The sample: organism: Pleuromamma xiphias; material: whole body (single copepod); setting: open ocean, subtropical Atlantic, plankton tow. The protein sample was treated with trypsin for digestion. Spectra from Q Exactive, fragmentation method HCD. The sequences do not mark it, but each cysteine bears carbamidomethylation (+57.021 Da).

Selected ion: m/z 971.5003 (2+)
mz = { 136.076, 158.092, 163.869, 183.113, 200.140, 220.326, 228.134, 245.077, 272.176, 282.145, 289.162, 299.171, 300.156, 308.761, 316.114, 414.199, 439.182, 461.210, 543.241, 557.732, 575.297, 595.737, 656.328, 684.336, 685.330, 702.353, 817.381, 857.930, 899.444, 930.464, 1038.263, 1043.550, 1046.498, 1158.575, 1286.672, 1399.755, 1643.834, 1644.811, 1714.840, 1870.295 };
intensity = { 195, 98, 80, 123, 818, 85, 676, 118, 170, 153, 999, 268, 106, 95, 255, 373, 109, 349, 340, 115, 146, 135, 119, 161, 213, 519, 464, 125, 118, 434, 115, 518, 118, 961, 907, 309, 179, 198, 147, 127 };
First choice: NLADEIKDLLDQLGDGGR
How sure: confident, 99%
Mods: none; Elemental formula: C81H136N24O31; Calculated mass: 1940.9803 Da; Precursor mass error: +2.9 ppm; Matched intensity: 82%; Cleavages seen: 12 of 17; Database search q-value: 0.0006; Neutral mass: 1940.986 Da; Residues whose order the peaks leave open: N1-L2, Q12-L13, G14-D15, G16-R18
Marked peaks:
- y3, 289.162
- y11, 1158.575
- y12, 1286.672
- a2, 200.140
- b2, 228.134
- y7, 702.353
- y10, 1043.550
- y8, 817.381
- y9, 930.464
- b4, 414.199
- y5, 461.210
- b5, 543.241
- y13, 1399.755
- b3, 299.171
- internal ADE, 316.114
- y7-NH3, 685.330
- y15, 1643.834
- b3-NH3, 282.145
- y16^2+, 857.930
- b6, 656.328
- b8, 899.444
- internal DE, 245.077
- internal LAD, 300.156
- y1-NH3, 158.092